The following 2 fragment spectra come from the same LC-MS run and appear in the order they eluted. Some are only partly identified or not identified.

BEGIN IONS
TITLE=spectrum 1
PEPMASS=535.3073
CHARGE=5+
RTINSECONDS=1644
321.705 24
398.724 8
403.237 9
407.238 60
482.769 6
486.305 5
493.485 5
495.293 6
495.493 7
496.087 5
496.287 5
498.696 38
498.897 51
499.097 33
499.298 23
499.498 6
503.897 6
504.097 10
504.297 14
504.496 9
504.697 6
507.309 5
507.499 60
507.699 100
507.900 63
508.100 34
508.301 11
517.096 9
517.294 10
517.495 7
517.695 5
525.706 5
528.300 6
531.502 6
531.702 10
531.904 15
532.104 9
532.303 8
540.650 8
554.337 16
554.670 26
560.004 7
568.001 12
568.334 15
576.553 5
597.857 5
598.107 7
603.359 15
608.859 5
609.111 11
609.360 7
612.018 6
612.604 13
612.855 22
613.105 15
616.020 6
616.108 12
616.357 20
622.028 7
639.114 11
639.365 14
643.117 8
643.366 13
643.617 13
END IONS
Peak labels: nothing assigned
Peptide candidates: unknown
Neutral mass: 2671.500 Da

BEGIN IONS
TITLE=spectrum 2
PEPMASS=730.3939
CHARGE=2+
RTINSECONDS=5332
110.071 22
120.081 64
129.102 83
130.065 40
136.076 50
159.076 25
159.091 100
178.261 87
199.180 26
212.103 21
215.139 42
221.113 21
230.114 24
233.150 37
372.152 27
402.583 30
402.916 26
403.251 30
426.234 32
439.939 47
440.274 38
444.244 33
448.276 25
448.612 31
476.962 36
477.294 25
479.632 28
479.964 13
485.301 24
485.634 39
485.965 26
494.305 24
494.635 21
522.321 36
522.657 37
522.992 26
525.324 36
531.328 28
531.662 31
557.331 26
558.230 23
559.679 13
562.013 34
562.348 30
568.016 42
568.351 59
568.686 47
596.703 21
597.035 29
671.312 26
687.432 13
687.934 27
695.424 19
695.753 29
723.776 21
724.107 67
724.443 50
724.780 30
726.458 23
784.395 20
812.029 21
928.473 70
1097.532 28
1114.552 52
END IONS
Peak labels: y2 +LT at 233.15, b2 +TG at 159.08, b3 +A at 230.11, b5 +TL at 444.24, b6 +I at 557.33, b9 +NEQ at 928.47, b10 +W at 1114.55, y2-H2O at 215.14, b3-H2O at 212.10, b5-H2O at 426.23, b10-NH3 at 1097.53, int. NEQ at 372.15, int. NEQW at 558.23, imm. W at 159.09
Peptide candidates:
- TGATLINEQWLLT, 98%
Neutral mass: 1458.773 Da

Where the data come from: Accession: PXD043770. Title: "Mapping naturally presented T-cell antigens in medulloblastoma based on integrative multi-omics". Sample species: Homo sapiens. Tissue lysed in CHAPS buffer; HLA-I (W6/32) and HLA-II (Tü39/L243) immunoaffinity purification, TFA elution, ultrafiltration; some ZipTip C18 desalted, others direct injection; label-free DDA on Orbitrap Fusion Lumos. Experimental condition: material: brain tumor tissue; clinical group: medulloblastoma; extract: HLA class II immunoprecipitation (Tü39 and L243). Enzyme field: none; sample not digested. The measurements used Orbitrap Fusion Lumos as the mass spectrometer and HCD for fragmentation.